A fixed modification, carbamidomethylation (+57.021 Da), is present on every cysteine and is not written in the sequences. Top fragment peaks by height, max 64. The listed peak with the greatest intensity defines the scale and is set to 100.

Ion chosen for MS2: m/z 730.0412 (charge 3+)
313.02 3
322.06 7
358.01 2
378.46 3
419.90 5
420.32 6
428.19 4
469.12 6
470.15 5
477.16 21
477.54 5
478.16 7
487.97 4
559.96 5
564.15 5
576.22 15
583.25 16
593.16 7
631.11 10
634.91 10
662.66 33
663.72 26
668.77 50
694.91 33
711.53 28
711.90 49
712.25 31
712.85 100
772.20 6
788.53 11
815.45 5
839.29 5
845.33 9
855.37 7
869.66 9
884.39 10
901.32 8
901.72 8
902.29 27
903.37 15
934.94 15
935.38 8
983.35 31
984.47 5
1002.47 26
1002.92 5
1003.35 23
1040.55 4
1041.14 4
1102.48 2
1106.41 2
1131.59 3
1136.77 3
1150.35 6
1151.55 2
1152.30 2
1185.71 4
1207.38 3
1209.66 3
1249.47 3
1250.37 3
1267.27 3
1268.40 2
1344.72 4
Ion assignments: 322.06 -> y2 +FR; 469.12 -> y3 +F; 583.25 -> y4 +N; 845.33 -> y6 +MM; 902.29 -> y7 +G; 1150.35 -> y9 +FT; 576.22 -> y9++; 1249.47 -> y10 +V; 1002.47 -> y18++; 1185.71 -> b12; 884.39 -> y7-H2O; 634.91 -> b13-H2O++; 903.37 -> y7 isotope; 1250.37 -> y10 isotope
Proposed sequence: LAPGGSLMLVVFTGMMNFFR, 0.99
Modified residues: none; Elemental formula: C101H158N24O24S3; Theoretical neutral mass: 2187.1043 Da; Precursor error: -1.2 ppm; Cleavages seen: 9 of 19; Protein's organism: Saccharomyces cerevisiae; Neutral mass: 2187.102 Da

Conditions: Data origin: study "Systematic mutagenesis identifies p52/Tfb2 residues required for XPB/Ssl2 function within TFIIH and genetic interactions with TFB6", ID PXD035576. Sample: Saccharomyces cerevisiae. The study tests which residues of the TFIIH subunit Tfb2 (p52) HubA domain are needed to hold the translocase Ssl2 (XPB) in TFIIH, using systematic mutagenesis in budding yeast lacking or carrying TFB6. Conditions of this sample: material: Rad3-protein A immunoprecipitate (TFIIH) from whole-cell extract; medium: CSM minus leucine; extract: IgG pull-down, TEV elution, trypsin digest. Cleavage enzyme: trypsin. Spectra from Orbitrap Eclipse. Expect fragment mass errors of up to 0.5 m/z.